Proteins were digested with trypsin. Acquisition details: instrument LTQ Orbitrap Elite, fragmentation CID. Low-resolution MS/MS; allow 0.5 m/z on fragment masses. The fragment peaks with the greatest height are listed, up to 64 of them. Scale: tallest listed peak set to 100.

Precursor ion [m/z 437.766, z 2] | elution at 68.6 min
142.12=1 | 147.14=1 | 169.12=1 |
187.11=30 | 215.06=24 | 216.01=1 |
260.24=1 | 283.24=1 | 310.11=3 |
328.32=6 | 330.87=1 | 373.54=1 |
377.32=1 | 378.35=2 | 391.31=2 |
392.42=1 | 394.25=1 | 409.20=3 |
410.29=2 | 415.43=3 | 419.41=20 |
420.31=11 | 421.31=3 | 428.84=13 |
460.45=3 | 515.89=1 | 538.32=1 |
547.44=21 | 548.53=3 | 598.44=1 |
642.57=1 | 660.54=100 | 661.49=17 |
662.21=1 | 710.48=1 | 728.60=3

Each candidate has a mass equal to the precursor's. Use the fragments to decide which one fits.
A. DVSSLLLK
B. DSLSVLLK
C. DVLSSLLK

Answer: C
b and y ions matched in the spectrum: 7 for A, 4 for B and 11 for C.

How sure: almost certain, 99%
Ion assignments:
ion	m/z
y6	660.54
a2	187.11
b2	215.06
y5	547.44
y6 13C	661.49
parent-H2O(2+)	428.84
b3	328.32
y4	460.45
b7	728.60
b4	415.43
y5 13C	548.53